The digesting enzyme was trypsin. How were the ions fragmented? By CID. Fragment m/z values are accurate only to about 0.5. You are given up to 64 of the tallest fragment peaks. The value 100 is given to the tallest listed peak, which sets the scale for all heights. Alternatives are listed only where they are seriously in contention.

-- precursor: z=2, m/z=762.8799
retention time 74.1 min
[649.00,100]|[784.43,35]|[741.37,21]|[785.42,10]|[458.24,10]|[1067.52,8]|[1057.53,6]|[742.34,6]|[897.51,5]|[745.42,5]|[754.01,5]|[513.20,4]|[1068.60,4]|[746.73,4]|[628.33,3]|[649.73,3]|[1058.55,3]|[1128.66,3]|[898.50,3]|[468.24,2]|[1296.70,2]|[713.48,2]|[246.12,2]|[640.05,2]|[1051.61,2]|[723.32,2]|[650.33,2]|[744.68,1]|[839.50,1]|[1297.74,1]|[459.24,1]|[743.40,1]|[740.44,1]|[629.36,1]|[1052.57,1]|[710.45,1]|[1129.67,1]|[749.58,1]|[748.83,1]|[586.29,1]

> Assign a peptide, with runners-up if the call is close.
VEPAAC(cam)IPTQPDAR
Assignment confidence: 0.99

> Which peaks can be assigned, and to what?
246.12 y2 +AR | 458.24 y4 +PD | 586.29 y5 +Q | 784.43 y7 +PT | 897.51 y8 +I | 1057.53 y9 +C(cam) | 1128.66 y10 +A | 1296.70 y12 +PA | 649.00 y12++ | 468.24 b5 | 628.33 b6 +C(cam) | 741.37 b7 +I | 1067.52 b10 +PTQ | 723.32 b7-H2O | 754.01 p-H2O++ | 459.24 y4 13C | 629.36 b6 13C | 742.34 b7 13C | 785.42 y7 13C | 898.50 y8 13C | 1058.55 y9 13C | 1068.60 b10 13C | 1129.67 y10 13C | 1297.74 y12 13C

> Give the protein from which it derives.
Polycystin-1 (PKD1, P98161), residues 1299 to 1312.

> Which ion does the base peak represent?
The ion y12++ gives the peak at m/z 649.00; it corresponds to the last 12 residues (PAACIPTQPDAR), charge 2+.

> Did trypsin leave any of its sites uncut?
Missed sites: 0.

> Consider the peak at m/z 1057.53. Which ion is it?
At m/z 1057.53: y9, corresponding to the last 9 residues (CIPTQPDAR), charge 1+.